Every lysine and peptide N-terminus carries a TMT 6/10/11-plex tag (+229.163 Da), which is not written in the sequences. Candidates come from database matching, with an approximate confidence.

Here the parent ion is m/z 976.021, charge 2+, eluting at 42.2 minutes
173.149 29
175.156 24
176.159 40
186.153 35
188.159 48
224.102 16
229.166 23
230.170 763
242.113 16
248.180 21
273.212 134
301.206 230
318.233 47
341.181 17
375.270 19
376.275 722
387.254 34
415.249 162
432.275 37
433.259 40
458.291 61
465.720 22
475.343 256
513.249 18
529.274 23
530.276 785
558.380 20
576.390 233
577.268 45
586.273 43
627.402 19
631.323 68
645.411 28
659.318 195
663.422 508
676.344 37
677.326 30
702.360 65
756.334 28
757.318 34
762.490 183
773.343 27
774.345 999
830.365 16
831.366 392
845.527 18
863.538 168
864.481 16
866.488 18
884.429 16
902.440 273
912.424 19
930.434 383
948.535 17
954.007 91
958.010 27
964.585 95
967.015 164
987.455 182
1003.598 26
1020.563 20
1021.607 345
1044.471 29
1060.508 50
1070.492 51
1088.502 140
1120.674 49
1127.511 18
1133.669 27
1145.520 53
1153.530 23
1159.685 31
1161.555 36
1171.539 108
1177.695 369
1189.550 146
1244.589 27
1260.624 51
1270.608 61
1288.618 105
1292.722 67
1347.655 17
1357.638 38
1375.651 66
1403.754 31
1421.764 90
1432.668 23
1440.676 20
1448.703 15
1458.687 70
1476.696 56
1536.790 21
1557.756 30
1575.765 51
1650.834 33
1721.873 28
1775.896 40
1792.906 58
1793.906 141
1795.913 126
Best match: ANDEDGVGTTVSTVK 99%
Molecular formula: C76[13C]8H141N19[15N]2O31 | Calculated monoisotopic mass: 1950.0311 Da | Matched intensity: 85% | Bonds covered: 14 of 14 | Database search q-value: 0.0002 | Taxon: Drosophila melanogaster | Measured neutral mass: 1950.027 Da
What each peak is: {"774.345": "b5+", "530.276": "b3+", "230.170": "intact tag", "376.275": "y1+", "663.422": "y4+", "831.366": "b6+", "930.434": "b7+", "1177.695": "y10+", "1021.607": "y8+", "902.440": "a7+", "475.343": "y2+", "576.390": "y3+", "301.206": "b1+", "659.318": "b4+", "762.490": "y5+", "987.455": "b8+", "863.538": "y6+", "967.015": "p-H2O++", "415.249": "b2+", "1189.550": "b10+", "1088.502": "b9+", "273.212": "a1+", "1171.539": "b10-H2O+", "1288.618": "b11+", "964.585": "y7+", "1421.764": "y12+", "1458.687": "b13-H2O+", "631.323": "a4+", "1292.722": "y11+", "1375.651": "b12+", "1270.608": "b11-H2O+", "1476.696": "b13+", "1260.624": "a11+", "1575.765": "b14+", "1070.492": "b9-H2O+", "1060.508": "a9+", "1120.674": "y9+", "1357.638": "b12-H2O+", "1161.555": "a10+", "387.254": "a2+", "757.318": "b5-NH3+", "1650.834": "y14+", "1159.685": "y10-H2O+", "1403.754": "y12-H2O+", "1557.756": "b14-H2O+", "756.334": "b5-H2O+", "645.411": "y4-H2O+", "1003.598": "y8-H2O+", "1536.790": "y13+", "558.380": "y3-H2O+", "912.424": "b7-H2O+", "845.527": "y6-H2O+", "513.249": "b3-NH3+", "1347.655": "a12+", "1448.703": "a13+"}

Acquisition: The sample was prepared from Drosophila melanogaster. Sample conditions: run type: fraction series; strain: w1118; material: thorax (skeletal muscle), male; mixed conditions: age 1 week and 8 weeks; fraction: 2. The protein sample was treated with trypsin for digestion. The instrument was Orbitrap Fusion, and the fragmentation method was HCD.